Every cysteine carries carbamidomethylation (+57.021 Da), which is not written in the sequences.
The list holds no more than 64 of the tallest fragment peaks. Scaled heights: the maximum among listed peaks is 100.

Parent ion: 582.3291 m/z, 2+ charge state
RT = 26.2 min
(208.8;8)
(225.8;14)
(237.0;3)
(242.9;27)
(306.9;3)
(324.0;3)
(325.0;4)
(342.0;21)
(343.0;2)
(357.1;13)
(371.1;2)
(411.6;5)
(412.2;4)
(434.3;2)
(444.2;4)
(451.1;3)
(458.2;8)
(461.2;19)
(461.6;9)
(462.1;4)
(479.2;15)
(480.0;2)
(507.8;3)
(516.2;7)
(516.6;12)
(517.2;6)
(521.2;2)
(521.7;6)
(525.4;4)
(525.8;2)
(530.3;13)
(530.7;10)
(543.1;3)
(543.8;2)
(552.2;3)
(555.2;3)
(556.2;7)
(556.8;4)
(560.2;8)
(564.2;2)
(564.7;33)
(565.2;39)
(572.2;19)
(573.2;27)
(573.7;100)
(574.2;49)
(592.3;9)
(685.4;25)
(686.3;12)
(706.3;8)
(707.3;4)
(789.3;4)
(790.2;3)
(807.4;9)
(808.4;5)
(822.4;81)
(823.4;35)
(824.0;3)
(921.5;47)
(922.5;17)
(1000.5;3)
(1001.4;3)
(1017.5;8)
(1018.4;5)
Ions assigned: 357.1 = y3, 458.2 = y4, 572.2 = y5, 685.4 = y6, 822.4 = y7, 411.6 = y7++, 921.5 = y8, 242.9 = b2, 342.0 = b3, 479.2 = b4, 592.3 = b5, 706.3 = b6, 807.4 = b7, 1017.5 = b9, 555.2 = y5-NH3, 324.0 = b3-H2O, 325.0 = b3-NH3, 461.2 = b4-H2O, 789.3 = b7-H2O, 1000.5 = b9-NH3, 451.1 = a4, 573.2 = precursor-H2O++, 480.0 = b4 isotope, 686.3 = y6 isotope, 707.3 = b6 isotope, 808.4 = b7 isotope, 823.4 = y7 isotope, 922.5 = y8 isotope, 1018.4 = b9 isotope
Best hit: NQVHLNTPIK
Posterior probability: 0.99
Modifications: none; Formula: C51H86N16O15; Calculated mass: 1162.6459 Da; Error: -1.9 ppm; Bonds covered: 7 of 9

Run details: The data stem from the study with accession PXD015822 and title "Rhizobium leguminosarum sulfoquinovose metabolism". The biological material was derived from Rhizobium cf. leguminosarum. Recorded for this sample: material: whole cell lysate; treatment: sulfoquinovose. The digestion used trypsin. Spectra from LTQ Orbitrap Elite, fragmentation method CID. The fragment scans are low resolution (about ±0.5 m/z).